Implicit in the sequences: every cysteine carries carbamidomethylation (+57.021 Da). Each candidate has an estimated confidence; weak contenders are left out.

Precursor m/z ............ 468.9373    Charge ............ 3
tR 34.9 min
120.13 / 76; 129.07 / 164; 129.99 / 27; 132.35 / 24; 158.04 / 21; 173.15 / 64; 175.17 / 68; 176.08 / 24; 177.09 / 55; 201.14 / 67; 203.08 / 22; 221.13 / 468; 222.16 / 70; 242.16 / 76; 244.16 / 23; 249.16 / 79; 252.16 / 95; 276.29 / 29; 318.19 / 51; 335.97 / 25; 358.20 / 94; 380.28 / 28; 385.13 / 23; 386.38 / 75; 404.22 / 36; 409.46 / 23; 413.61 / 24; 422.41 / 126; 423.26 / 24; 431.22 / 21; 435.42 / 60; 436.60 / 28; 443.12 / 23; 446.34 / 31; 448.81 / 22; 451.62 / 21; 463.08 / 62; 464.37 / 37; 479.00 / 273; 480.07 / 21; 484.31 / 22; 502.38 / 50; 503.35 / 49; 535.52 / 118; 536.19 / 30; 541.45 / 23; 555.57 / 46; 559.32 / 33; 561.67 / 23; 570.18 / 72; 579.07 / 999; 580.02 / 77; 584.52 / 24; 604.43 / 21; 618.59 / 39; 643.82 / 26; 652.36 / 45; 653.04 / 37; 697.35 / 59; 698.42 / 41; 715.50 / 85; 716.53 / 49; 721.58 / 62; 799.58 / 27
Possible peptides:
  TFSILKPDATRR	near certain
Mods: none; Error: +1.1 ppm; Matched intensity: 55%; Protein match: Nucleoside diphosphate kinase (ndk, A9W4A4); Order not shown by the fragments: T1-F2, P7-D8, A9-R11
Ion assignments: immonium F 120.13, y1 175.17, a2 221.13, b2 249.16, y4++ 252.16, y6++ 358.20, y7++ 422.41, y8++ 479.00, y9++ 535.52, y10++ 579.07, y6 715.50, y6 13C 716.53

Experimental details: The sample material stems from Methylorubrum extorquens PA1. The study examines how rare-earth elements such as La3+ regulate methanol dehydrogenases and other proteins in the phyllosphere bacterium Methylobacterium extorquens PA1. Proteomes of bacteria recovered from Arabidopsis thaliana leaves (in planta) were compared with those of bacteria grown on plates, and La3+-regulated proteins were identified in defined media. Proteolysis: trypsin. Fragmentation: HCD; instrument: Orbitrap Fusion. Fragment masses are of low resolution, good to about 0.5 m/z.